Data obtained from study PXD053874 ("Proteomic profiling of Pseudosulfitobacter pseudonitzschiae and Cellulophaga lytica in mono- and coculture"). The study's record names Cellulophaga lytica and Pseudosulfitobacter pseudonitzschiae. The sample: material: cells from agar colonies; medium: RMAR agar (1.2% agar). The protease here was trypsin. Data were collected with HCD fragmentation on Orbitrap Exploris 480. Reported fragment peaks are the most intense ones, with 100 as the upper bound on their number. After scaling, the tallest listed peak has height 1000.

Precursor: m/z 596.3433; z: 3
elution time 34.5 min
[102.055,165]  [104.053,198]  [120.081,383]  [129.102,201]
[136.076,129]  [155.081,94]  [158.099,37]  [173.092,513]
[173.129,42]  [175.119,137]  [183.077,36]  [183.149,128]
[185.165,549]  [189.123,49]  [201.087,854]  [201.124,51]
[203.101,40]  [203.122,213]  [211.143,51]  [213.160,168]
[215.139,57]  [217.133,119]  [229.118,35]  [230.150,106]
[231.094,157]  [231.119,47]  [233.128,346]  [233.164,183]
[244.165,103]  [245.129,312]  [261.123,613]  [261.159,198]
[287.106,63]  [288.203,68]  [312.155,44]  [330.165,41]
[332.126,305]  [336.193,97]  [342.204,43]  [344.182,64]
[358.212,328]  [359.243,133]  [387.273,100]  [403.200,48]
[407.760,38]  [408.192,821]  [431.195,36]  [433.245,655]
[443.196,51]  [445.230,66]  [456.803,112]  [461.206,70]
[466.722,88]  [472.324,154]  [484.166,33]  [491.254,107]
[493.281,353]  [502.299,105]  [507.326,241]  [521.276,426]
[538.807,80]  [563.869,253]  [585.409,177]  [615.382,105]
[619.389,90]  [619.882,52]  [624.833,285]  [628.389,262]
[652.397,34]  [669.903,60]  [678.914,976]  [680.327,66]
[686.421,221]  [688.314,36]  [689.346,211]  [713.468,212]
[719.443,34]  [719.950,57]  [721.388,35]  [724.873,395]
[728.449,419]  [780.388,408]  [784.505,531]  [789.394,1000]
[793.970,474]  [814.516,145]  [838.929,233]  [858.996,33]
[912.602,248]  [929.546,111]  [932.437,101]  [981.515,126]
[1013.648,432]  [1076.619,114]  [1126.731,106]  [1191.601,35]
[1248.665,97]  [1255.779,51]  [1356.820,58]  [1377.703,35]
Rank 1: AEMVTEITKAQLLALR
Estimated confidence: 99%
Modified residues: none
Elemental formula: C78H139N21O24S
Calculated mass: 1786.0023 Da
From protein: Glutaryl-CoA dehydrogenase (Celly_1694, F0RAW2)
Organism: Cellulophaga lytica
Termini: one end was not made by the enzyme
Peak labels: 102.055 is imm E; 104.053 is imm M; 173.092 is a_2; 175.119 is y_1; 183.077 is b_2-H2O; 201.087 is b_2; 288.203 is y_2; 312.155 is int(VTE-H2O); 330.165 is int(VTE); 332.126 is b_3; 344.182 is int(TEI); 359.243 is y_3; 403.200 is a_4; 431.195 is b_4; 445.230 is int(TEIT); 456.803 is y_8++; 461.206 is int(EMVT); 472.324 is y_4; 507.326 is y_9++; 563.869 is y_10++; 585.409 is y_5; 619.389 is y_11-H2O++; 619.882 is y_11-NH3++; 628.389 is y_11++; 669.903 is y_12-H2O++; 678.914 is y_12++; 713.468 is y_6; 719.443 is y_13-H2O++; 719.950 is y_13-H2O++ M+1; 728.449 is y_13++; 784.505 is y_7; 793.970 is y_14++; 912.602 is y_8; 1013.648 is y_9; 1126.731 is y_10; 1255.779 is y_11; 1356.820 is y_12